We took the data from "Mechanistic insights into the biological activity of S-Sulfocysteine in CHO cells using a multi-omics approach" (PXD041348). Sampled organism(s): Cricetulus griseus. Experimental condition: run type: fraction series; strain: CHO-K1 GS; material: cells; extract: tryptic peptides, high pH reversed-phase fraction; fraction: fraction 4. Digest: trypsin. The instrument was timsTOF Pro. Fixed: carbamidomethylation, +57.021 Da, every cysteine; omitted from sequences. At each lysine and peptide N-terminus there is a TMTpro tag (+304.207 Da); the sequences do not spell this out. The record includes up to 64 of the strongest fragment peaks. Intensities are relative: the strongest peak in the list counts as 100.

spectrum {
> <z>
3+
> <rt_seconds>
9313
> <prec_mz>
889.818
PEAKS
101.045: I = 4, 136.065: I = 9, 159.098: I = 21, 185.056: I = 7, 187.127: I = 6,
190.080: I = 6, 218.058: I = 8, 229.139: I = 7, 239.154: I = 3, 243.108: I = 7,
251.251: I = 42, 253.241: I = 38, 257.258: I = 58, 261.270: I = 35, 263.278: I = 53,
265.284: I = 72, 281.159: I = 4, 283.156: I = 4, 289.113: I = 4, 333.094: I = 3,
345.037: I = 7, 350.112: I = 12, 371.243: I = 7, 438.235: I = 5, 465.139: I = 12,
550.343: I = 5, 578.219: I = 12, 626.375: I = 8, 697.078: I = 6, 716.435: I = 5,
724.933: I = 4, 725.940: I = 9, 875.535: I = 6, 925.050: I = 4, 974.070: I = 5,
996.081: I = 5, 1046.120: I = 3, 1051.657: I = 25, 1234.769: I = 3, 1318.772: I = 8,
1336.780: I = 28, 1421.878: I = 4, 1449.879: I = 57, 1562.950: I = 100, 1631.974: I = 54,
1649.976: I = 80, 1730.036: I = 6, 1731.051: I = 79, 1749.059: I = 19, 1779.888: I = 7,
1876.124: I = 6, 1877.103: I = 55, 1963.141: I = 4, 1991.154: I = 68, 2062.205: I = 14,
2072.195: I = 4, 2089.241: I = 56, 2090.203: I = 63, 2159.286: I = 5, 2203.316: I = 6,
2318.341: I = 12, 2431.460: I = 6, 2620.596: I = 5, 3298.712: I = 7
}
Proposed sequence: KGAWPSTLLSVQNVIDCGN - very strong
Calculated mass: 2666.4347 Da; Explained intensity: 57%; Bond coverage: 12 of 18; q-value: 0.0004; Species: Cricetulus griseus; Specificity: one end was not made by the enzyme
Labelled peaks:
- y2, 190.080
- internal-CG, 218.058
- internal-QN, 243.108
- y3, 350.112
- y4, 465.139
- y5, 578.219
- b8-H2O^2, 716.435
- b13^2, 996.081
- b4, 1051.657
- b7-H2O, 1318.772
- b7, 1336.780
- a8, 1421.878
- b8, 1449.879
- b9, 1562.950
- b10-H2O, 1631.974
- b10, 1649.976
- b11-H2O, 1731.051
- b11, 1749.059
- b12, 1877.103
- b13, 1991.154
- b14-H2O, 2072.195
- b14, 2090.203
- b15, 2203.316
- b16, 2318.341